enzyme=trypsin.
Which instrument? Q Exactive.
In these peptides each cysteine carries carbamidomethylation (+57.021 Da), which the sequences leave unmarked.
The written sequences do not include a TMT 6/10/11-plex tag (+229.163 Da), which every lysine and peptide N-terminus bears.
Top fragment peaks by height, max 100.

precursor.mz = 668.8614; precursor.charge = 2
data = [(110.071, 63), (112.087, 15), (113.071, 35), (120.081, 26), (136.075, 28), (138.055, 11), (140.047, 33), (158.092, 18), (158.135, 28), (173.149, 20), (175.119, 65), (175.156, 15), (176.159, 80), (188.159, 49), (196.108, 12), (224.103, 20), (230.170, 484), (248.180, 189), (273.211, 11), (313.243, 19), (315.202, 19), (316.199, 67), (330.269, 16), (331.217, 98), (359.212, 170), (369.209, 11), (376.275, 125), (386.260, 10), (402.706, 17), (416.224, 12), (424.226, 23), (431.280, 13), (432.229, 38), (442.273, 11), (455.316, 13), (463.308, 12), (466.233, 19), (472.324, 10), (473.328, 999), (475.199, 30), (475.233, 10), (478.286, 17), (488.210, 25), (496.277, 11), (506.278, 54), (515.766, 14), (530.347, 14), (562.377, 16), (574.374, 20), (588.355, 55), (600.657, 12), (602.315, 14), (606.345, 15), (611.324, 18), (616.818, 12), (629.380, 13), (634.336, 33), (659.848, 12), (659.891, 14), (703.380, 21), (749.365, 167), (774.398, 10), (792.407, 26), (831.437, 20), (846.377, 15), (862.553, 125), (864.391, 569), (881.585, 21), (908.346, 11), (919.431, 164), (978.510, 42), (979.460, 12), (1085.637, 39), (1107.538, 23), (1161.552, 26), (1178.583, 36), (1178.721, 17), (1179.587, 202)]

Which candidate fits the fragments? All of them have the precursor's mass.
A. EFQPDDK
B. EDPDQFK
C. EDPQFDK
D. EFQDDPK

Option: D; peptide: EFQDDPK. The b and y ion matches total 8 for A, 3 for B, 3 for C and 12 for D.

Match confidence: 0.99
Fragment matches: 376.275 is y1 +K | 473.328 is y2 +P | 588.355 is y3 +D | 703.380 is y4 +D | 831.437 is y5 +Q | 416.224 is y5++ | 978.510 is y6 +F | 359.212 is b1 +E | 506.278 is b2 +F | 634.336 is b3 +Q | 749.365 is b4 +D | 864.391 is b5 +D | 455.316 is y2-H2O | 846.377 is b5-H2O | 331.217 is a1 | 478.286 is a2 | 606.345 is a3 | 659.848 is precursor-H2O++ | 120.081 is F immonium | 230.170 is whole tag